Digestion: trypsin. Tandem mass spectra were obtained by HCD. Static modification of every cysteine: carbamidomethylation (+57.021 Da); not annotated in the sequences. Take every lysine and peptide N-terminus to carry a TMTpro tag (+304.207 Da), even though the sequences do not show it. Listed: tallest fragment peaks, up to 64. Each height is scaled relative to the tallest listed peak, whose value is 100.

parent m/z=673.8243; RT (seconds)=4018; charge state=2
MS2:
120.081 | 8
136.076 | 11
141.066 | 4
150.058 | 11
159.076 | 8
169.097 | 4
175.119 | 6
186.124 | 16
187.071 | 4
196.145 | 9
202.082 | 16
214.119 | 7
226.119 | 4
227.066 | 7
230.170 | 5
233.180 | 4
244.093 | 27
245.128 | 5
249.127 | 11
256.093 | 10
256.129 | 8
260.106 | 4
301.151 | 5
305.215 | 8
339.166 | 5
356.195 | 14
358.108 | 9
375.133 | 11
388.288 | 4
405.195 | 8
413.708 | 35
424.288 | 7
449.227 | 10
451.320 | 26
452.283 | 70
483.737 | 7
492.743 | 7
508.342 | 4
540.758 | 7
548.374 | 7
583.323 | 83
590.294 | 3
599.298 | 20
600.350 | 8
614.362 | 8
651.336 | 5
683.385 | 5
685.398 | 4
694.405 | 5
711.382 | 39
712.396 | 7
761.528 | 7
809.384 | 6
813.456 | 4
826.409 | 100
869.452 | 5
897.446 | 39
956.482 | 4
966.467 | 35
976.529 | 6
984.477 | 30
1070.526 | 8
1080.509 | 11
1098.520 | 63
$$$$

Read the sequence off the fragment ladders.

Taking the precursor at m/z 673.8243 with its charge of 2+, we get a neutral mass of 1345.634 Da.

For the b series, read from the N-terminus and start from a proton (1.007):
b1 452.283: +451.276 = F with the terminal +304.21
b2 583.323: +131.040 = M
b3 711.382: +128.059 = Q
b4 826.409: +115.027 = D
b5 897.446: +71.037 = A
b6 984.477: +87.031 = S
b7 1098.520: +114.043 = N
Final b -> MH+ less water: 230.11 = a gap that fits M + V (order open)

These singly charged ions give only part of the sequence: FMQDASN[gap 230.11].

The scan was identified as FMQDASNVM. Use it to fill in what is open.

230.11 = VM (calculated 230.109)
Total: 1345.633 Da calculated, 1345.634 Da from the precursor.

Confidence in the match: near certain, 99%
Annotated peaks: 826.409: b4, 583.323: b2, 452.283: b1, 1098.520: b7, 711.382: b3, 897.446: b5, 966.467: b6-18, 984.477: b6, 244.093: int. QD, 202.082: int. SN, 186.124: int. NV-28, 249.127: y2, 1080.509: b7-18, 150.058: y1, 375.133: int. MQD, 159.076: int. AS, 120.081: immonium F, 305.215: tag ion, 1070.526: a7, 214.119: int. NV, 424.288: a1, 809.384: b4-17, 869.452: a5, 301.151: int. SNV, 683.385: a3, 187.071: int. DA, 260.106: int. MQ, 956.482: a6, 141.066: int. AS-18